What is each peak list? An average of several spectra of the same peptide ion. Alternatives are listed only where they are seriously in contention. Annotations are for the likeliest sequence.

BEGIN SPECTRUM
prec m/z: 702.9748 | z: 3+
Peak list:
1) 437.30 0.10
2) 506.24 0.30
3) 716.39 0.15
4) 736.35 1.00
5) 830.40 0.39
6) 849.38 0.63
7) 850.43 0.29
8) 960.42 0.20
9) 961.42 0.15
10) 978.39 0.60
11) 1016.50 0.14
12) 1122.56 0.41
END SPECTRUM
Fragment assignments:
- y4, 506.24
- y6, 736.35
- y7, 849.38
- y8, 978.39
- b9, 1016.50
- y8-18, 960.42
- y7 iso1, 850.43
Match: GEPQINFDDIELDDTDDR
Assignment confidence: 0.90
Matched intensity: 72%
Bonds covered: 5 of 17
From protein: Cell division protein DamX (damX, P11557)
Protein's organism: Escherichia coli

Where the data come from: Organism(s): Escherichia coli. Fragmentation was done with HCD. Fragment m/z values are accurate only to about 0.5.